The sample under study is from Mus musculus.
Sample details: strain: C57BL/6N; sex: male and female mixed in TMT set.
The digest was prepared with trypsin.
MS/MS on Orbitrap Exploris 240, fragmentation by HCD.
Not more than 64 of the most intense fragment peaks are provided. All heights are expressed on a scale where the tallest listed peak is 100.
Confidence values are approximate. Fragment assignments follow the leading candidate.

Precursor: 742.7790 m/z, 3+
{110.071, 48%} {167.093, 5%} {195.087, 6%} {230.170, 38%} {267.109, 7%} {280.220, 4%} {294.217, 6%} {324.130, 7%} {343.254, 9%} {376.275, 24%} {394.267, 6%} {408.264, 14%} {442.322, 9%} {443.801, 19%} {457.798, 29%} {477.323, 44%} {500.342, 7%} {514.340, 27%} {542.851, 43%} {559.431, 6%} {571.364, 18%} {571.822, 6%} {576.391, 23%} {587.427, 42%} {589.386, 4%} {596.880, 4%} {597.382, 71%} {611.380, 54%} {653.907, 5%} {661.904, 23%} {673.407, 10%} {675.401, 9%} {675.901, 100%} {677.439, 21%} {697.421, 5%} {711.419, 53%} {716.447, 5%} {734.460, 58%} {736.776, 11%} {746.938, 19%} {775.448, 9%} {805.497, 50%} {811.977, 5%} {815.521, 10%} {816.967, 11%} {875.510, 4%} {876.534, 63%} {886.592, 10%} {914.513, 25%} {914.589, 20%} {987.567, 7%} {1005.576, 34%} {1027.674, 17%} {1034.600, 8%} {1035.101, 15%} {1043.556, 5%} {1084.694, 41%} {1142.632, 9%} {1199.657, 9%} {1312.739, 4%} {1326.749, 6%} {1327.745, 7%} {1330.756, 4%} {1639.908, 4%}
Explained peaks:
376.275: y1+
477.323: y2+
576.391: y3+
677.439: y4+
734.460: y5+
805.497: y6+
876.534: y7+
1005.576: y8+
1142.632: y9+
571.822: y9++
1199.657: y10+
1312.739: y11+
1639.908: y14+
587.427: b1+
294.217: b1++
815.521: b3+
408.264: b3++
914.589: b4+
457.798: b4++
1027.674: b5+
514.340: b5++
1084.694: b6+
542.851: b6++
611.380: b7++
675.901: b8++
711.419: b9++
746.938: b10++
775.448: b11++
875.510: b13++
716.447: y5-H2O+
987.567: y8-H2O+
816.967: b12-H2O++
559.431: a1+
886.592: a4+
736.776: precursor-H2O+++
167.093: internal GH-CO
195.087: internal GH
267.109: internal HE
324.130: internal GHE
110.071: immonium H
230.170: whole tag
Candidates, best first:
1. [TMT6plex]-K[TMT6plex]PMVLGHEAAGTVTK[TMT6plex] (very high, 99%)
Modified residues: a TMT 6/10/11-plex tag on the N-terminus, a TMT 6/10/11-plex tag on K1 and a TMT 6/10/11-plex tag on K15
Elemental formula: C91[13C]12H175N22[15N]3O26S
Calculated monoisotopic mass: 2225.3174 Da
Matched intensity: 78%
Backbone bonds with an ion: 13 of 14
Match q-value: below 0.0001
Neutral mass: 2225.315 Da